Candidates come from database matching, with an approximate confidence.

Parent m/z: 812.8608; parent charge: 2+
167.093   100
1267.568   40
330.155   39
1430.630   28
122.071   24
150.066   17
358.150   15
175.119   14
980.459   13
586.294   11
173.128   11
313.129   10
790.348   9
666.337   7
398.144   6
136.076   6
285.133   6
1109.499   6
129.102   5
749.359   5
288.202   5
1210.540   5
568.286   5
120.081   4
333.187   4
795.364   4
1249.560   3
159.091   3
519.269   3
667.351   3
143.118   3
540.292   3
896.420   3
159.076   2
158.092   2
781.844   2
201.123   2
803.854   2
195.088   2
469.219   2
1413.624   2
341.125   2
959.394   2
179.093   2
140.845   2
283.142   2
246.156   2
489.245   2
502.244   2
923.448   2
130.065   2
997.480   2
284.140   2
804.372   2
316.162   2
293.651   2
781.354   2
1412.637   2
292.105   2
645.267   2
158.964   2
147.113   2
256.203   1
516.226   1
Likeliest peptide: H(+57.02)YGTEGQEFWSAR (prob. 0.50) or (+57.02)-HYGTEGQEFWSAR (prob. 0.40)
The peaks do not settle the modification site.
Annotated peaks for the leading candidate:
167.093   100 a_1
1267.568   40 y_11
330.155   39 a_2
1430.630   28 y_12
122.071   24 ?
150.066   17 ?
358.150   15 b_2
175.119   14 y_1
980.459   13 y_8
586.294   11 ?
173.128   11 ?
313.129   10 ?
790.348   9 ?
666.337   7 y_5
398.144   6 ?
136.076   6 imm Y
285.133   6 ?
1109.499   6 y_9
129.102   5 ?
749.359   5 ?
288.202   5 ?
1210.540   5 y_10
568.286   5 ?
120.081   4 imm F
333.187   4 y_3
795.364   4 y_6
1249.560   3 y_11-H2O
159.091   3 imm W
519.269   3 y_4
667.351   3 ?
143.118   3 ?
540.292   3 ?
896.420   3 ?
159.076   2 GT internal
158.092   2 y_1-NH3
781.844   2 ?
201.123   2 ?
803.854   2 precursor-H2O^2+
195.088   2 ?
469.219   2 ?
1413.624   2 y_12-NH3
341.125   2 ?
959.394   2 b_8
179.093   2 ?
140.845   2 ?
283.142   2 ?
246.156   2 y_2
489.245   2 ?
502.244   2 y_4-NH3
923.448   2 y_7
130.065   2 ?
997.480   2 ?
284.140   2 ?
804.372   2 ?
316.162   2 y_3-NH3
293.651   2 ?
781.354   2 ?
1412.637   2 y_12-H2O
292.105   2 ?
645.267   2 b_5
158.964   2 ?
147.113   2 ?
256.203   1 ?
516.226   1 b_4

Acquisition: The sample derives from Escherichia coli. Cleavage enzyme: trypsin. Mass spectrometer Q Exactive, fragmentation HCD.